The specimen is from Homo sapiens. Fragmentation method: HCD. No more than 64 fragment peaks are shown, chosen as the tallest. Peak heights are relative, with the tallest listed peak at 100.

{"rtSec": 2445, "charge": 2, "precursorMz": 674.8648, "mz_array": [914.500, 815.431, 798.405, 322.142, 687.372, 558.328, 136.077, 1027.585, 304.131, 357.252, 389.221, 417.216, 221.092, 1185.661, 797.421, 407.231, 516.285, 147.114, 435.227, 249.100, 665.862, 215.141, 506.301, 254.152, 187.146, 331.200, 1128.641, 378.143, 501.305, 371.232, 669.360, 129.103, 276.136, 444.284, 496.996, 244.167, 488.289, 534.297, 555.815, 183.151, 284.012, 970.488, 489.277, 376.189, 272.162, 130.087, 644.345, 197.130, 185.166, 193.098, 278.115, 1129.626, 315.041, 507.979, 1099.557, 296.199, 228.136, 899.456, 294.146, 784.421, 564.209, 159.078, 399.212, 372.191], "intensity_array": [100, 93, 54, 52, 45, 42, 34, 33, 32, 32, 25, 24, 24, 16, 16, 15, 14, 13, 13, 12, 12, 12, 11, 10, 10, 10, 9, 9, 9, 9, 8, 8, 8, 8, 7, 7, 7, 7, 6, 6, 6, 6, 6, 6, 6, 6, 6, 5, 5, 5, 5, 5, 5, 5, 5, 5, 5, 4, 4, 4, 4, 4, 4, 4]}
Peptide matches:
1) YGTLVQEGGSPIK	99%
PTMs: none | Bonds covered: 11 of 12 | Protein: Succinyl-CoA:3-ketoacid coenzyme A transferase 1, mitochondrial (OXCT1, P55809) | Protein positions: 161-173 | Order not shown by the fragments: P11-I12
Marked peaks: y(1) +K (147.114), y(3) +PI (357.252), y(4) +S (444.284), y(5) +G (501.305), y(6) +G (558.328), y(7) +E (687.372), y(8) +Q (815.431), y(9) +V (914.500), y(10) +L (1027.585), y(11) +T (1128.641), y(12) +G (1185.661), b(2) +YG (221.092), b(3) +T (322.142), b(4) +L (435.227), b(5) +V (534.297), y(1)-H2O (129.103), y(1)-NH3 (130.087), y(7)-H2O (669.360), y(8)-H2O (797.421), y(8)-NH3 (798.405), y(8)-H2O++ (399.212), y(11)-H2O++ (555.815), b(3)-H2O (304.131), b(4)-H2O (417.216), b(5)-H2O (516.285), b(6)-H2O (644.345), a(2) (193.098), a(3) (294.146), a(4) (407.231), a(5) (506.301), prec-H2O++ (665.862), internal GT (159.078), internal TL-CO (187.146), internal TL-H2O (197.130), internal TL (215.141), internal VQ (228.136), internal GTL-H2O (254.152), internal GTL (272.162), internal GTLV (371.232), imm. Y (136.077)